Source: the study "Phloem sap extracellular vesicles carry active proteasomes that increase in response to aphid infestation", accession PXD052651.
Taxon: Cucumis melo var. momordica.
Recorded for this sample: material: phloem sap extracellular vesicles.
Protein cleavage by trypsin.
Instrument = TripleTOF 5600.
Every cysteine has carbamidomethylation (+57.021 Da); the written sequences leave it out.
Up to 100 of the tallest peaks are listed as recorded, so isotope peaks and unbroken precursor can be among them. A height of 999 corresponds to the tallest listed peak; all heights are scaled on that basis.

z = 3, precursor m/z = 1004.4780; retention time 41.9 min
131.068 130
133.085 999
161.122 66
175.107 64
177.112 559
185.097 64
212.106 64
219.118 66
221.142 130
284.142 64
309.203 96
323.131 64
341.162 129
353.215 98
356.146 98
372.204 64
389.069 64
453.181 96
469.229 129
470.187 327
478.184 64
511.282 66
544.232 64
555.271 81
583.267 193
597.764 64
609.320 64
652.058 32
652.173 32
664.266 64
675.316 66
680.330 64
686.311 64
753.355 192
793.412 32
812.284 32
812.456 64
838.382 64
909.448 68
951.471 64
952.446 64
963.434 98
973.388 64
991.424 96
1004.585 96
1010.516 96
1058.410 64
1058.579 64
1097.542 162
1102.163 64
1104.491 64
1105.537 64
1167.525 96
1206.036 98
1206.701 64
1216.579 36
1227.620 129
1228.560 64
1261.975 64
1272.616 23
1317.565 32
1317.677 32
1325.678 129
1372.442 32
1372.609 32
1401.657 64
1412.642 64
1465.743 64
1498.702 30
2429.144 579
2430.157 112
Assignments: y9 1010.52, y10 1097.54, y12 1325.68, y22 2429.14, b2 212.11, b4 470.19, b5 583.27, b6 680.33, b3-H2O 323.13, int(PWG) 341.16, int(PEE) 356.15, int(PEEI) 469.23, y22 iso1 2430.16
Proposed peptide: NPEEIPWGETGAEYIVESTGVFTDKDK, 90%
Elemental formula: C134H199N31O48; Monoisotopic mass: 3010.4084 Da; Precursor mass error: +1.3 ppm; Matched intensity: 28%; Bonds covered: 7 of 26; From protein: glyceraldehyde-3-phosphate dehydrogenase (phosphorylating) (E5676_scaffold248G004490, A0A5A7UH82); Organism: Cucumis melo; Stretches of unproven order: N1-P2, W7-I15, V16-E17, T19-K27